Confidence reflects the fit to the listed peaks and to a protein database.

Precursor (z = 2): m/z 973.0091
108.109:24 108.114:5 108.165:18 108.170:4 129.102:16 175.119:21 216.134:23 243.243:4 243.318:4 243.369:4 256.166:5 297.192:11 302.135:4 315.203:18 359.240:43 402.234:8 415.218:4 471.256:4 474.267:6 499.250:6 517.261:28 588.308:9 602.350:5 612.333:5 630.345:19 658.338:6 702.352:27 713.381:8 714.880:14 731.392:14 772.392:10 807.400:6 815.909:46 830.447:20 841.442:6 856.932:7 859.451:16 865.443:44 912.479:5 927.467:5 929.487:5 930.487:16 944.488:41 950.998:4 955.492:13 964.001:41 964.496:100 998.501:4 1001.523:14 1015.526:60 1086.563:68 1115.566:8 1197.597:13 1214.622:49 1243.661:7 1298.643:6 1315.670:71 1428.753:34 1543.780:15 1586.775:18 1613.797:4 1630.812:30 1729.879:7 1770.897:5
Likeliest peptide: SKVSDLTQAANKNNDALR
Match confidence: very strong, 99%
Error: +0.6 ppm
Intensity explained: 91%
Cleavages seen: 16 of 17
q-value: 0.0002
Observed mass: 1944.004 Da
Peak annotations:
- y1, 175.119
- y3, 359.240
- y4, 474.267
- y5, 588.308
- y6, 702.352
- y7, 830.447
- y8, 944.488
- y9, 1015.526
- y10, 1086.563
- y11, 1214.622
- y12, 1315.670
- y12^2, 658.338
- y13, 1428.753
- y13^2, 714.880
- y14, 1543.780
- y14^2, 772.392
- y15, 1630.812
- y15^2, 815.909
- y16, 1729.879
- y16^2, 865.443
- y17^2, 929.487
- b2, 216.134
- b3, 315.203
- b4, 402.234
- b5, 517.261
- b6, 630.345
- b7, 731.392
- b8, 859.451
- b9, 930.487
- b10, 1001.523
- b11, 1115.566
- b12, 1243.661
- b15, 1586.775
- b17, 1770.897
- y8-NH3, 927.467
- y9-NH3, 998.501
- y11-NH3, 1197.597
- y12-NH3, 1298.643
- y15-NH3, 1613.797
- y15-NH3^2, 807.400
- y16-NH3^2, 856.932
- b3-H2O, 297.192
- b5-H2O, 499.250
- b6-H2O, 612.333
- b7-H2O, 713.381
- b8-H2O, 841.442
- b9-H2O, 912.479
- a6, 602.350
- precursor-H2O^2, 964.001
- precursor-NH3^2, 964.496
- int(VSD), 302.135
- int(VSDL), 415.218

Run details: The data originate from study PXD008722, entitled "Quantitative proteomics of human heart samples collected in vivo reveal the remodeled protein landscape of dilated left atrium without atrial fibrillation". The sample derives from Homo sapiens. Sample conditions: material: right atrium biopsy; clinical group: mitral valve regurgitation; fraction: 7. Cleavage enzyme: trypsin. MS instrument: Q Exactive | fragmentation: HCD.